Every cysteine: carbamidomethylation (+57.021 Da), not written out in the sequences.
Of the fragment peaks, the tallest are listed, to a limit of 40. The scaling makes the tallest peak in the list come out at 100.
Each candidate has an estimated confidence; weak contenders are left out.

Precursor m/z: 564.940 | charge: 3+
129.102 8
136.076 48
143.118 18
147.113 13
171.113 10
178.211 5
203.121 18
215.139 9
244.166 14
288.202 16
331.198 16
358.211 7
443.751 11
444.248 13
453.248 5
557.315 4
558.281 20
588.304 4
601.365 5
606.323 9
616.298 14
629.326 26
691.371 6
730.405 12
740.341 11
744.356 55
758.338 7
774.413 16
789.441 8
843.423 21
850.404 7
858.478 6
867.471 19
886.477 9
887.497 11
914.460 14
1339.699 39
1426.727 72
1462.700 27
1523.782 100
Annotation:
ion	m/z
y1-H2O	129.102
Imm-Y	136.076
y1	147.113
y2	244.166
y3	358.211
y5	558.281
a6	588.304
b6	616.298
y6	629.326
y7	744.356
y8	843.423
b8	850.404
y9	914.460
Peptide candidates:
- SSDINVYAVDAAENPK [confident, 99%]
Formula: C72H113N19O28
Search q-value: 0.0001
Protein match: Protein disulfide-isomerase A5 (LOC113493919, A0A7E5VHF2)
Protein positions: 581-596
Neutral mass: 1691.798 Da
Residues the ladder does not order: S1-V6, A12-E13

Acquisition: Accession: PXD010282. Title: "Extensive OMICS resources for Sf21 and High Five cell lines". Organisms in this study: Spodoptera frugiperda and Trichoplusia ni. Recorded for this sample: strain: High Five; material: cells; extract: tryptic peptides, high pH reversed-phase prefractionated; method: MaxQuant Andromeda peak list, HCD FTMS. Digestion was done with trypsin. Charge deconvolution was applied to those fragments whose charge was readable.